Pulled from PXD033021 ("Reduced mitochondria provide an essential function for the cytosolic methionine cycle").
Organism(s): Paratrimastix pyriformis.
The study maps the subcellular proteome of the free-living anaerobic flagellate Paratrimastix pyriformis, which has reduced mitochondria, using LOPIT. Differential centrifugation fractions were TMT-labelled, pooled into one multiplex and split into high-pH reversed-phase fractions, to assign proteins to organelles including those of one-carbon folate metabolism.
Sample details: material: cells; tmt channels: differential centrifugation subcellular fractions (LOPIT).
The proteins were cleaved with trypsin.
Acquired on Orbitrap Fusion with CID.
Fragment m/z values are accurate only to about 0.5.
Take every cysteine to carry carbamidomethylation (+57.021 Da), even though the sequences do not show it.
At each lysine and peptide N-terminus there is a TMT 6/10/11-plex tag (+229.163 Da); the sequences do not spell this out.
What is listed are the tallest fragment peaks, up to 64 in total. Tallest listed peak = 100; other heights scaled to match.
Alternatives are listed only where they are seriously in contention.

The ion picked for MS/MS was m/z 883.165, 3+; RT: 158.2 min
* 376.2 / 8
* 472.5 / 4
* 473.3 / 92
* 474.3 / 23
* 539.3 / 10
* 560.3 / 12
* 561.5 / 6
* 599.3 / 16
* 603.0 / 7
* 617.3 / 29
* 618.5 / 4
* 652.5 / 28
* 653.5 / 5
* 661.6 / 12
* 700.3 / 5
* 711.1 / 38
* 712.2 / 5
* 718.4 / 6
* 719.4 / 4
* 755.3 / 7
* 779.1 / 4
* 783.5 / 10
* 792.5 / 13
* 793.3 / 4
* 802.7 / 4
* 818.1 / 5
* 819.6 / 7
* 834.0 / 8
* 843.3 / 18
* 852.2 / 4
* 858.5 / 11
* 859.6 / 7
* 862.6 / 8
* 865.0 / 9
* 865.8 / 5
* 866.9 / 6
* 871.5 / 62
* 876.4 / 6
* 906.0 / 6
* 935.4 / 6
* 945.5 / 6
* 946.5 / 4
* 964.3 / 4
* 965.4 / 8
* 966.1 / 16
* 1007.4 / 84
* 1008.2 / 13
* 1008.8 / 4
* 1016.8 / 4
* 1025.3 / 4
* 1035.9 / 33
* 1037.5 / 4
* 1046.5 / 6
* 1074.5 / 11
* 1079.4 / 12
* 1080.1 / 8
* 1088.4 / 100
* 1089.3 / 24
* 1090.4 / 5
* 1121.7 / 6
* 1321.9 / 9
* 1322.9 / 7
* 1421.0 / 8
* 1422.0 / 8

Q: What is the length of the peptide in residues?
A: A total of 21 residues.

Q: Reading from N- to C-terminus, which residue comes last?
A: Lysine [K].

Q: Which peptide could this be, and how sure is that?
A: LPVPEAVWTVVYTSGTTGSPK
Match confidence: confident

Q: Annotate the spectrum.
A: 376.2 = y1, 473.3 = y2, 474.3 = y2 iso1, 539.3 = b3, 560.3 = y3, 599.3 = y4-H2O, 617.3 = y4, 618.5 = y4 iso1, 652.5 = b10-H2O 2+, 661.6 = b10 2+, 700.3 = y5-H2O, 711.1 = b11 2+, 718.4 = y5, 783.5 = b12-H2O 2+, 792.5 = b12 2+, 834.0 = b13-H2O 2+, 843.3 = b13 2+, 858.5 = y7-H2O, 859.6 = y7-H2O iso1, 876.4 = y7, 906.0 = b15-H2O 2+, 935.4 = b7, 945.5 = y8-H2O, 1007.4 = b17-H2O 2+, 1088.4 = b19 2+, 1121.7 = b8, 1321.9 = b10, 1322.9 = b10 iso1

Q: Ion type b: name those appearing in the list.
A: b3, b7, b8, b10, b11, b12, b13 and b19.

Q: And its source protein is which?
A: Long chain acyl-CoA synthetase 7 (PAPYR_3713, A0ABQ8ULD1), residues 205 to 225.

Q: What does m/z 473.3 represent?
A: That peak, m/z 473.3, is y2: the last 2 residues (PK), charge 1+.

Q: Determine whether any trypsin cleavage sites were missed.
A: There are none.